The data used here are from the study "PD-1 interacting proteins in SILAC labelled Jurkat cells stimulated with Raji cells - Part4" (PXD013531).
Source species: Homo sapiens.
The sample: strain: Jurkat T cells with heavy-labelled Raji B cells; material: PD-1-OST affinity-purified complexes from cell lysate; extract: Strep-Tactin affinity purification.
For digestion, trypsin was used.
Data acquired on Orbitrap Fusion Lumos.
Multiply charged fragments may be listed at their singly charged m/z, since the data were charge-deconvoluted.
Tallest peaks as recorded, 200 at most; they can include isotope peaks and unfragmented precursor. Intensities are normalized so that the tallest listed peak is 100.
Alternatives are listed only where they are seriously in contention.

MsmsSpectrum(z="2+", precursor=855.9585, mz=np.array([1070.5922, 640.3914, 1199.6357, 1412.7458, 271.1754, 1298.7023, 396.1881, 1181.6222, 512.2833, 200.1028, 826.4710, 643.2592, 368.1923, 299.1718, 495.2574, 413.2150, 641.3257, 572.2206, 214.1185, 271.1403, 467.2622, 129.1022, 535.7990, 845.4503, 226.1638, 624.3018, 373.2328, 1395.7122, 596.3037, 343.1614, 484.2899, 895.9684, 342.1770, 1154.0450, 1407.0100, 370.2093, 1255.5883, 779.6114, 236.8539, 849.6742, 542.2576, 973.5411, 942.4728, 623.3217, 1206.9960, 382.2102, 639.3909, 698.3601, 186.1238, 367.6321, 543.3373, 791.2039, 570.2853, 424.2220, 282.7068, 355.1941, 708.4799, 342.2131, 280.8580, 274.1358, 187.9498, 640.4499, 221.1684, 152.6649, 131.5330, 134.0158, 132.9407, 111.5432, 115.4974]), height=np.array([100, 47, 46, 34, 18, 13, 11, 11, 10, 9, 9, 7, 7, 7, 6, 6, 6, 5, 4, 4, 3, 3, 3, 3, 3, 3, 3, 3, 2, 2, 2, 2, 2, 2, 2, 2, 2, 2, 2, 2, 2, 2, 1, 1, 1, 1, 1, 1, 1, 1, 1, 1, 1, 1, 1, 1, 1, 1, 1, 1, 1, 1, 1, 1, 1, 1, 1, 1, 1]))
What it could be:
* AAGVNVEPFWPGLFAK(+8), probability 99%
Chemical formula: C77[13C]6H119N17[15N]2O20; Matched intensity: 84%; Backbone bonds with an ion: 11 of 15; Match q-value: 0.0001; Source protein: Large ribosomal subunit protein P1 (RPLP1, P05386); Measured neutral mass: 1709.902 Da; Stretches of unproven order: A1-G3, G12-L13, A15-K16
Fragment annotation: 186.12 internal-VN-CO | 200.10 b3 | 214.12 internal-VN | 226.16 y2 | 271.14 internal-GVN | 271.18 a4 | 299.17 b4 | 342.18 internal-AGVN | 343.16 internal-NVE | 370.21 internal-GVNV | 373.23 y3 | 396.19 b5-NH3 | 413.22 b5 | 484.29 a6 | 495.26 b6-NH3 | 512.28 b6 | 535.80 y9 2+ | 543.34 y5 | 623.32 b7-H2O | 624.30 b7-NH3 | 640.39 y6 | 641.33 b7 | 698.36 y12-NH3 2+ | 826.47 y7 | 973.54 y8 | 1070.59 y9 | 1181.62 y10-H2O | 1199.64 y10 | 1298.70 y11 | 1395.71 y12-NH3 | 1412.75 y12